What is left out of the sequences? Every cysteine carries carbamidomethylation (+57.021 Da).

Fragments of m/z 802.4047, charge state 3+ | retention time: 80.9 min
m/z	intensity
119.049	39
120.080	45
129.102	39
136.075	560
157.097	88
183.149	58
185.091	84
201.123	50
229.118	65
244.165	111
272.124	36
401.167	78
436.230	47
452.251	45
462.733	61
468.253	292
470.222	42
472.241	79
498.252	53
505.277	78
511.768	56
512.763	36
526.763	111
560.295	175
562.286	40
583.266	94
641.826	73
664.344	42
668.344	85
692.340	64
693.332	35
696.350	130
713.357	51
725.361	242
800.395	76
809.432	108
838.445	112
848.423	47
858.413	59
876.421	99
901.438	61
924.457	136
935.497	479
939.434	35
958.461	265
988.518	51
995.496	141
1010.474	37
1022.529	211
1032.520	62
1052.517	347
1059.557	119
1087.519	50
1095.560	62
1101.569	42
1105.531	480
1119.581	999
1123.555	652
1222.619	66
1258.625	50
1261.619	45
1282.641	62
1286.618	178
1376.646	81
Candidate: AVHQM[Oxidation]IIDAGAYPSPLGYGGFPK (confident, 99%)
Molecular formula: C111H165N27O31S | Theoretical neutral mass: 2404.1886 Da | Bonds covered: 16 of 22 | Source protein: Methionine aminopeptidase (KIW84_022871, A0A9D5B5R8) | Position in protein: 160-182 | Taxon: Pisum sativum | Measured neutral mass: 2404.192 Da
Fragment annotation: 244.165: y2, 505.277: y5, 668.344: y6, 725.361: y7, 838.445: y8, 935.497: y9, 468.253: y9++, 1022.529: y10, 511.768: y10++, 1119.581: y11, 560.295: y11++, 1282.641: y12, 641.826: y12++, 436.230: b4, 583.266: b5, 696.350: b6, 809.432: b7, 924.457: b8, 462.733: b8++, 995.496: b9, 498.252: b9++, 1052.517: b10, 526.763: b10++, 1123.555: b11, 562.286: b11++, 1286.618: b12, 692.340: b13++, 129.102: y1-H2O, 1101.569: y11-H2O, 988.518: b10-CH4SO, 1059.557: b11-CH4SO, 1222.619: b12-CH4SO, 1095.560: a11, 1258.625: a12, 157.097: internal-PS-CO, 185.091: internal-PS, 120.080: F immonium, 136.075: Y immonium
Further peaks fit a co-eluting peptide: VEDGVFGTSGGFGFTK/2 at m/z 802.88, with 229.118: b2, 401.167: b4, 452.251: y4, 713.357: y7, 800.395: y8, 901.438: y9, 958.461: y10, 1105.531: y11, 1261.619: y13, 1376.646: y14

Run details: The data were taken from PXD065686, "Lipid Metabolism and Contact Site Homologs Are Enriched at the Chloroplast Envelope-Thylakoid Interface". Sample organism: Lathyrus oleraceus. The study asks how lipids move from the chloroplast envelope to the thylakoid membrane, testing for direct membrane contacts. Pea chloroplast membranes were split into inner envelope and thylakoid fractions and then separated on continuous sucrose gradients. Serial gradient fractions were profiled by proteomics to find proteins enriched in an intermediate-density membrane population. Experimental condition: material: chloroplast membrane fraction; extract: sucrose gradient membrane fraction, in-gel tryptic digest. Cleaved with trypsin. Measured on Orbitrap Eclipse.